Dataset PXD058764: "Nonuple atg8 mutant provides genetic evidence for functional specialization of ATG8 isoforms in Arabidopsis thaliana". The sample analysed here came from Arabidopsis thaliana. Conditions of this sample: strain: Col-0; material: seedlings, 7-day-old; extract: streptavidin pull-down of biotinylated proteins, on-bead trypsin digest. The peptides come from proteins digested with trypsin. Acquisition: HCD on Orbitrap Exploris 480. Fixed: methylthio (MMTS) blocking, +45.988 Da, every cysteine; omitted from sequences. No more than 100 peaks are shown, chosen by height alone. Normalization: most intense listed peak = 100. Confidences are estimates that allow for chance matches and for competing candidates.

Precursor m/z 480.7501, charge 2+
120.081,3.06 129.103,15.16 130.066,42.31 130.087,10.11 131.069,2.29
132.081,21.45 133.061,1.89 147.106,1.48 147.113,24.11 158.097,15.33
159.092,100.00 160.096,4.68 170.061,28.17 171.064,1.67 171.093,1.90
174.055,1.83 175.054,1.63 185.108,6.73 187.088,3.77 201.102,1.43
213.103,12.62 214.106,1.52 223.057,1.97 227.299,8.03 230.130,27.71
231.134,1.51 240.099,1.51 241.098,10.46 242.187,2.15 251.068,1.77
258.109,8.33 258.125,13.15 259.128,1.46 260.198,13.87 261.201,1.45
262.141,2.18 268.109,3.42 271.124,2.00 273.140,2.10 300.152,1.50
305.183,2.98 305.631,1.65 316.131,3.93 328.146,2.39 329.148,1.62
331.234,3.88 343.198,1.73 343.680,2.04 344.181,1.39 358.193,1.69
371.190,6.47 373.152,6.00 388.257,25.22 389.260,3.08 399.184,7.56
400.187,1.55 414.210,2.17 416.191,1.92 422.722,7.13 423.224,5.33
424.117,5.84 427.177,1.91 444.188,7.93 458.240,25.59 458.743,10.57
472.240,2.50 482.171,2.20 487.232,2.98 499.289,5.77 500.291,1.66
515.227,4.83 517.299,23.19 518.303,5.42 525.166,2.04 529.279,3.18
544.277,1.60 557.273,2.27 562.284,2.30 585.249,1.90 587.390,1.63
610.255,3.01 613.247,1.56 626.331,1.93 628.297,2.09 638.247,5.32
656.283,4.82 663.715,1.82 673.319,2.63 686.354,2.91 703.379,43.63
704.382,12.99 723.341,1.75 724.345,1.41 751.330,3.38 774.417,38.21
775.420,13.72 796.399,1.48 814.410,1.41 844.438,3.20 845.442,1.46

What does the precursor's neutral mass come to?
Neutral mass = 2 × (m/z − 1.00728) = 959.486 Da.

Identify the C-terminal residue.
The residue is lysine (K).

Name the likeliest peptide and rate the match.
WAWEGALK - secure

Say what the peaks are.
- y1-H2O, 129.103
- y1-NH3, 130.087
- y1, 147.113
- W immonium, 159.092
- W immonium iso1, 160.096
- a2, 230.130
- a2 iso1, 231.134
- EGA-H2O internal, 240.099
- y2-H2O, 242.187
- EGA internal, 258.109
- b2, 258.125
- b2 iso1, 259.128
- y2, 260.198
- y2 iso1, 261.201
- WE internal, 316.131
- y3, 331.234
- y6-NH3++, 343.680
- y6-NH3++ iso1, 344.181
- WEG internal, 373.152
- y4, 388.257
- y4 iso1, 389.260
- AWEG internal, 444.188
- parent-NH3++, 472.240
- y5-H2O, 499.289
- y5-H2O iso1, 500.291
- y5, 517.299
- y5 iso1, 518.303
- y6-NH3, 686.354
- y6, 703.379
- y6 iso1, 704.382
- y7, 774.417
- y7 iso1, 775.420

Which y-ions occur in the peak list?
y1, y2, y3, y4, y5, y6 and y7.

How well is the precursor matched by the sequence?
Calculated m/z 480.7505 implies an error of -0.9 ppm.